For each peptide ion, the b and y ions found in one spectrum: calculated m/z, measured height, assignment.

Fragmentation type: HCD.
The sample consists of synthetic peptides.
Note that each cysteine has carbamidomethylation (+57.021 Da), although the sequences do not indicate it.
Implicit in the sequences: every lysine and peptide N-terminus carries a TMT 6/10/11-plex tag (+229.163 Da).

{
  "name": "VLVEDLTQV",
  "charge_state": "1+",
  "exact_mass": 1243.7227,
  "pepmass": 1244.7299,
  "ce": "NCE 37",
  "mzs": [329.239, 442.323, 541.391, 670.434, 785.461, 898.545, 999.592, 1127.651],
  "intensities": [0.80, 0.81, 0.38, 0.23, 1.00, 0.15, 0.08, 0.02],
  "annotation": ["b_1", "b_2", "b_3", "b_4", "b_5", "b_6", "b_7", "b_8"]
}

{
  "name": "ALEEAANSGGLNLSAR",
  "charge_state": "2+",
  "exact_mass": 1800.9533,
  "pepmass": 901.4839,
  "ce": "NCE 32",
  "mzs": [175.119, 246.156, 301.207, 333.188, 414.291, 446.272, 543.334, 560.315, 565.799, 672.377, 730.421, 743.414, 787.442, 814.451, 874.474, 928.494, 988.517, 1015.526, 1059.554, 1072.547, 1129.569, 1130.591, 1242.653, 1259.634, 1356.696, 1388.676, 1469.780, 1501.760, 1556.812, 1627.849],
  "intensities": [0.56, 0.09, 1.00, 0.14, 0.66, 0.12, 0.71, 0.09, 0.04, 0.72, 0.08, 0.53, 0.24, 0.44, 0.27, 0.31, 0.34, 0.15, 0.43, 0.09, 0.23, 0.63, 0.18, 0.46, 0.13, 0.41, 0.06, 0.38, 0.05, 0.13],
  "annotation": ["y_1", "y_2", "b_1", "y_3", "b_2", "y_4", "b_3", "y_5", "y_12^2", "b_4", "y_7", "b_5", "y_8", "b_6", "y_9", "b_7", "y_10", "b_8", "y_11", "b_9", "b_10", "y_12", "b_11", "y_13", "b_12", "y_14", "b_13", "y_15", "b_14", "b_15"]
}

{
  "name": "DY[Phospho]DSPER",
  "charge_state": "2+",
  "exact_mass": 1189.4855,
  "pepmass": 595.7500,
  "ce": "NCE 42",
  "mzs": [175.119, 304.162, 345.197, 401.214, 488.246, 588.227, 603.273, 703.254, 790.286, 846.303],
  "intensities": [1.00, 0.04, 0.24, 0.19, 0.94, 0.12, 0.05, 0.68, 0.34, 0.14],
  "annotation": ["y_1", "y_2", "b_1", "y_3", "y_4", "b_2", "y_5", "b_3", "b_4", "y_6"]
}

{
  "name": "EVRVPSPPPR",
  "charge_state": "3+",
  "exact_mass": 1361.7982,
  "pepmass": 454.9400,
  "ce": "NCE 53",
  "mzs": [175.119, 233.642, 272.172, 307.695, 357.229, 359.213, 369.224, 405.755, 458.281, 466.277, 553.309, 614.382, 650.362, 749.430],
  "intensities": [0.64, 0.03, 0.19, 0.67, 0.13, 1.00, 0.27, 0.05, 0.27, 0.31, 0.08, 0.02, 0.14, 0.01],
  "annotation": ["y_1", "y_4^2", "y_2", "b_3^2", "b_4^2", "b_1", "y_3", "b_5^2", "b_2", "y_4", "y_5", "b_3", "y_6", "y_7"]
}

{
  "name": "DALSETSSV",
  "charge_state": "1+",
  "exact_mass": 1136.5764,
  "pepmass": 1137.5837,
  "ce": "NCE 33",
  "mzs": [205.118, 345.197, 416.234, 529.318, 616.350, 745.393, 846.441, 933.473, 1020.505],
  "intensities": [0.02, 0.57, 0.88, 1.00, 0.60, 0.86, 0.51, 0.30, 0.17],
  "annotation": ["y_2", "b_1", "b_2", "b_3", "b_4", "b_5", "b_6", "b_7", "b_8"]
}

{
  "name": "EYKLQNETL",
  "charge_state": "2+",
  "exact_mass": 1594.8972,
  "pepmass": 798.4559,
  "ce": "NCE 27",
  "mzs": [233.150, 359.213, 476.235, 496.813, 522.276, 560.842, 604.294, 617.863, 682.385, 717.378, 732.909, 879.534, 992.618, 1074.636, 1120.677, 1237.699],
  "intensities": [0.04, 0.17, 0.01, 0.13, 0.06, 0.32, 0.02, 0.29, 1.00, 0.02, 0.84, 0.06, 0.04, 0.03, 0.04, 0.06],
  "annotation": ["y_2", "b_1", "y_4", "b_4^2", "b_2", "b_5^2", "y_5", "b_6^2", "b_7^2", "y_6", "b_8^2", "b_3", "b_4", "y_7", "b_5", "y_8"]
}

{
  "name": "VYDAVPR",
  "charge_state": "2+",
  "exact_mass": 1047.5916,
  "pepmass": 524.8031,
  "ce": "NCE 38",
  "mzs": [175.119, 272.172, 329.239, 371.240, 442.277, 492.302, 557.304, 607.329, 678.366, 720.367, 777.434],
  "intensities": [0.26, 0.30, 0.24, 0.03, 1.00, 0.09, 0.05, 0.89, 0.60, 0.19, 0.29],
  "annotation": ["y_1", "y_2", "b_1", "y_3", "y_4", "b_2", "y_5", "b_3", "b_4", "y_6", "b_5"]
}

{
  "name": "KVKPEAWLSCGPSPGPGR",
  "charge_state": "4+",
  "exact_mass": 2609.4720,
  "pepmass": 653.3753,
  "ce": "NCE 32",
  "mzs": [175.119, 242.137, 285.653, 294.218, 329.193, 334.180, 343.752, 348.590, 362.690, 386.215, 423.955, 442.706, 447.634, 483.267, 486.222, 509.660, 522.381, 542.764, 547.355, 570.299, 576.366, 587.428, 629.709, 635.429, 648.716, 667.352, 670.947, 681.067, 710.078, 724.374, 761.436, 763.987, 812.794, 820.529, 864.045, 884.404, 944.060, 962.999, 971.436, 972.571, 1043.754, 1064.613, 1084.520, 1270.600, 1341.637],
  "intensities": [0.06, 0.22, 0.02, 0.03, 0.07, 0.19, 0.02, 0.07, 0.07, 0.13, 0.18, 0.11, 0.25, 0.84, 0.05, 0.82, 0.12, 0.01, 1.00, 0.17, 0.70, 0.02, 0.16, 0.13, 0.43, 0.60, 0.31, 0.02, 0.15, 0.68, 0.01, 0.62, 0.02, 0.43, 0.35, 0.33, 0.12, 0.01, 0.50, 0.24, 0.01, 0.06, 0.08, 0.01, 0.01],
  "annotation": ["y_1", "y_5^2", "y_6^2", "b_1^2", "y_3", "y_7^2", "b_2^2", "b_3^3", "y_8^2", "y_4", "b_5^3", "y_9^2", "b_6^3", "y_5", "y_10^2", "b_7^3", "b_3^2", "y_11^2", "b_8^3", "y_6", "b_9^3", "b_1", "b_10^3", "b_5^2", "b_11^3", "y_7", "b_6^2", "b_12^3", "b_13^3", "y_8", "b_15^3", "b_7^2", "b_17^3", "b_8^2", "b_9^2", "y_9", "b_10^2", "y_16^2", "y_10", "b_11^2", "b_3", "b_13^2", "y_11", "y_12", "y_13"]
}

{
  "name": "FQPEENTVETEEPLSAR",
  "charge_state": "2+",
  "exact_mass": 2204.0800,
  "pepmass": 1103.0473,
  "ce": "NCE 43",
  "mzs": [175.119, 246.156, 333.188, 377.239, 505.297, 543.325, 672.367, 731.393, 801.410, 860.435, 902.458, 974.478, 1031.500, 1075.526, 1130.569, 1231.616, 1303.637, 1345.659, 1474.702, 1700.797],
  "intensities": [0.38, 0.08, 0.10, 1.00, 0.77, 0.77, 0.18, 0.13, 0.05, 0.15, 0.15, 0.09, 0.10, 0.08, 0.08, 0.05, 0.06, 0.04, 0.05, 0.05],
  "annotation": ["y_1", "y_2", "y_3", "b_1", "b_2", "y_5", "y_6", "b_4", "y_7", "b_5", "y_8", "b_6", "y_9", "b_7", "y_10", "y_11", "b_9", "y_12", "y_13", "y_15"]
}